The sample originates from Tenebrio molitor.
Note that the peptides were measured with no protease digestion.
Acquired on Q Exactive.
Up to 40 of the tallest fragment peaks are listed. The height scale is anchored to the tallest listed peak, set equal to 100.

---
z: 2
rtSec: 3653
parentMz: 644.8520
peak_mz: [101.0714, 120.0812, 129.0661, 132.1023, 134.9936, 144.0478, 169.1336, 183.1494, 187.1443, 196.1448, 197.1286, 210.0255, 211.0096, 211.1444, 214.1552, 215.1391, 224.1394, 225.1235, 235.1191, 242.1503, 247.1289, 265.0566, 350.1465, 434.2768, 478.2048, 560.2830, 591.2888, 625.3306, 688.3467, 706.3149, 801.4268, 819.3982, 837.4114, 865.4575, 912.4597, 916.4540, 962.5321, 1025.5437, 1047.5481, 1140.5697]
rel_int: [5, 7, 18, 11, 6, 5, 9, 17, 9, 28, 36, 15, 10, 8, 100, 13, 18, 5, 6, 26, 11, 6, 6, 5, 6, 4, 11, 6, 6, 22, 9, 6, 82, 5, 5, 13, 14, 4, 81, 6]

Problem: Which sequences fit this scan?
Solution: QIPIPHDQLDL, probability 0.98

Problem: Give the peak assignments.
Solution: 214.16: a2 | 837.41: y7 | 1047.55: y9 | 242.15: b2 | 706.31: int(PHDQLD) | 224.14: b2-H2O | 183.15: int(IP-CO) | 591.29: int(PHDQL) | 132.10: y1 | 247.13: y2 | 801.43: b7 | 211.14: int(IP) | 235.12: int(PH) | 478.20: int(PHDQ) | 688.35: int(PIPHDQ) | 819.40: y7-H2O | 1140.57: b10-NH3 | 350.15: int(PHD) | 434.28: b4-H2O | 225.12: b2-NH3 | 912.46: b8-NH3 | 101.07: a1 | 1025.54: b9-NH3 | 560.28: int(PIPHD)